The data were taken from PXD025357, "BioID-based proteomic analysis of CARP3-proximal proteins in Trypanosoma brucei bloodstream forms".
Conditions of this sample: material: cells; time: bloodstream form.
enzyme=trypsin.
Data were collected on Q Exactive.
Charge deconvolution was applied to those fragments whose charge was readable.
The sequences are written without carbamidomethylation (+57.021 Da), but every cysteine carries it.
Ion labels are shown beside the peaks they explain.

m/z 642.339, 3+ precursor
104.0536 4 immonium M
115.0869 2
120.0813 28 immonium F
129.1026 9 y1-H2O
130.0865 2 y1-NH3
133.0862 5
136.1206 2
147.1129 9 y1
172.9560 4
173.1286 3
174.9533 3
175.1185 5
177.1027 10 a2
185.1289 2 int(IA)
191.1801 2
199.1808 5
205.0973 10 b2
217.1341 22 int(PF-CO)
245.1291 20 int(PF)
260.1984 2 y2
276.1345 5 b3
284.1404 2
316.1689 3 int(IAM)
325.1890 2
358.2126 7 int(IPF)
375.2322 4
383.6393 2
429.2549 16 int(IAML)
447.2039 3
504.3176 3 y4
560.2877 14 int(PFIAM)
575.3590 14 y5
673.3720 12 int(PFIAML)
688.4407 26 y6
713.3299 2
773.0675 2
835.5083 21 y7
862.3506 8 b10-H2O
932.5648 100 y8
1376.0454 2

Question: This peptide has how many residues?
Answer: 19 amino acid residues.

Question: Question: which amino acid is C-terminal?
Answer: Lysine, written K.

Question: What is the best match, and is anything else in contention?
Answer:
- GFASQGMGGSIPFIAMLLK	0.99